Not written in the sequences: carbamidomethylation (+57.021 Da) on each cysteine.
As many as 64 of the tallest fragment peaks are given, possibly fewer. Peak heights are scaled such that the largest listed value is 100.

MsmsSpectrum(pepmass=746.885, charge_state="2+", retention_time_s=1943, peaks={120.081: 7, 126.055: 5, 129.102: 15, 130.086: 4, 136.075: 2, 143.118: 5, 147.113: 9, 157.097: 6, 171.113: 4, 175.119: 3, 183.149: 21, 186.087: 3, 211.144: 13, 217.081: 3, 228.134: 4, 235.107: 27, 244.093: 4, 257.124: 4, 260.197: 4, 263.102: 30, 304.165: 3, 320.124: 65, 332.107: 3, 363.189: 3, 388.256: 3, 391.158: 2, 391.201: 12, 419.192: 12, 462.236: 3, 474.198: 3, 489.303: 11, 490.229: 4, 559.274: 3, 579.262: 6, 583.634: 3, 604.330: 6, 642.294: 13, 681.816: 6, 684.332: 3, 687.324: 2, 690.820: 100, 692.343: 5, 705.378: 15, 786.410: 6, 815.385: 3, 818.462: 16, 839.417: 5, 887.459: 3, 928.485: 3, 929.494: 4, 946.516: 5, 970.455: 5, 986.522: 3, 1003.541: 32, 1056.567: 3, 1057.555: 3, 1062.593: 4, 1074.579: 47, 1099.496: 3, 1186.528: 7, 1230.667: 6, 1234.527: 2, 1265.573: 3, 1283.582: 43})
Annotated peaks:
147.11,y1 +K
260.20,y2 +I
388.26,y3 +Q
489.30,y4 +T
604.33,y5 +D
705.38,y6 +T
818.46,y7 +L
946.52,y8 +Q
1003.54,y9 +G
1074.58,y10 +A
1230.67,y12 +GV
263.10,b2 +DF
320.12,b3 +G
419.19,b4 +V
490.23,b5 +A
129.10,y1-H2O
130.09,y1-NH3
929.49,y8-NH3
986.52,y9-NH3
1056.57,y10-H2O
1057.56,y10-NH3
235.11,a2
391.20,a4
462.24,a5
143.12,internal VA-CO
157.10,internal GV
171.11,internal VA
186.09,internal GQ
217.08,internal TD
228.13,internal GVA
257.12,internal AGQ
304.17,internal FGV
120.08,Imm-F
Matches:
1) DFGVAGQLTDTQIK: 99%
PTMs: none
Calculated mass: 1491.7569 Da
Share of listed intensity explained: 57%
Backbone bonds with an ion: 12 of 13
Observed mass: 1491.755 Da

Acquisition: The biological source of the sample is Homo sapiens. Recorded for this sample: run type: fraction series; strain: Hep3B; material: cells; health: hepatocellular carcinoma; method: Q Exactive, data-dependent LC-MS/MS; fraction: fraction 3. Frag. method: HCD.